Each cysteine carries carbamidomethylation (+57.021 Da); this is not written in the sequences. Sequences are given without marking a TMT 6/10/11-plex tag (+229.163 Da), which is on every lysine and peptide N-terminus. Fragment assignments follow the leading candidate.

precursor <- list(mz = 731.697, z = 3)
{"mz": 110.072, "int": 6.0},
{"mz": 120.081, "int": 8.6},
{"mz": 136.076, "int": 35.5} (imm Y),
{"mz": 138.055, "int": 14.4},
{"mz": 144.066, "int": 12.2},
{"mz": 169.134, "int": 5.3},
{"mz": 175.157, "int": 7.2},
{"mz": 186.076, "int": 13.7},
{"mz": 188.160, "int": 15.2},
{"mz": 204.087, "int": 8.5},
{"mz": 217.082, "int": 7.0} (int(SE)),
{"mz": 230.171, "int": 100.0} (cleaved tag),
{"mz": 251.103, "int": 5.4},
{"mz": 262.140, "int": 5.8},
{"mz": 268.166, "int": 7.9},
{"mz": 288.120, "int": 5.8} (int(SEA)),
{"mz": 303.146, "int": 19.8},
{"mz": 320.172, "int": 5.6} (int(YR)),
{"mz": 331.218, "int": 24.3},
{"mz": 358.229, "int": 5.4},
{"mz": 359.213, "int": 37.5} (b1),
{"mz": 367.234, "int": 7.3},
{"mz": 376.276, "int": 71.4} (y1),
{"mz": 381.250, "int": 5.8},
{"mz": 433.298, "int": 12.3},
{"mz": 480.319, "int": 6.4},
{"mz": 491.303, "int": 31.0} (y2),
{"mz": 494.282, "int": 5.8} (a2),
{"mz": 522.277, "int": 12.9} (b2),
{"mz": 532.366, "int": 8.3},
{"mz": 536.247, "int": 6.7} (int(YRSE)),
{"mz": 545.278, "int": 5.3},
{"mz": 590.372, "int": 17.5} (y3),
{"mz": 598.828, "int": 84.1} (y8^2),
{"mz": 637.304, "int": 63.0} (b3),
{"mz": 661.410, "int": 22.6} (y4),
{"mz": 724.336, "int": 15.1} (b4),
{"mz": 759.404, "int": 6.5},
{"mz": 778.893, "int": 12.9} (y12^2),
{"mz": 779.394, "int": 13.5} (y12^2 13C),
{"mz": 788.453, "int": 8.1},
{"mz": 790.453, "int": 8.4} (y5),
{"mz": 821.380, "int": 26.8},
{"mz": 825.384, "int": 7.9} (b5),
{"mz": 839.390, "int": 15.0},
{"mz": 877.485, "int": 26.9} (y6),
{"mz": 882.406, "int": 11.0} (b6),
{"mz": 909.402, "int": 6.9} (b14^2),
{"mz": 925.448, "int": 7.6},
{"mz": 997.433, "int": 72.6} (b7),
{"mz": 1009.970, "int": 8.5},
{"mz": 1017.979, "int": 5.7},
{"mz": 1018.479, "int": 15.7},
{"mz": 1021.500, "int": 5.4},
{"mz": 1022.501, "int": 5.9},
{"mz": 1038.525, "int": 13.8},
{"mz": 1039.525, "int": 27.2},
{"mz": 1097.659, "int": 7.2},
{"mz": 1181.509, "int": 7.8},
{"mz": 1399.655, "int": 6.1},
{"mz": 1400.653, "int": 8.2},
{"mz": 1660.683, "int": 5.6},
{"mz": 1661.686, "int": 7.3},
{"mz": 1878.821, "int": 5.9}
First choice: EYN[+0.9840]STGDYRSEAVDK (very strong)
Mods: deamidation on N3
Formula: C88[13C]8H147N21[15N]2O35
Theoretical neutral mass: 2192.0639 Da
Matched intensity: 63%
Backbone bonds with an ion: 13 of 14
Protein match: Tetraspanin-6 (Tspan6, O70401)
Taxon: Mus musculus
Precursor neutral mass: 2192.069 Da

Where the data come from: Species sampled: Mus musculus. Sample conditions: strain: C57BL/6J; material: pancreatic islets.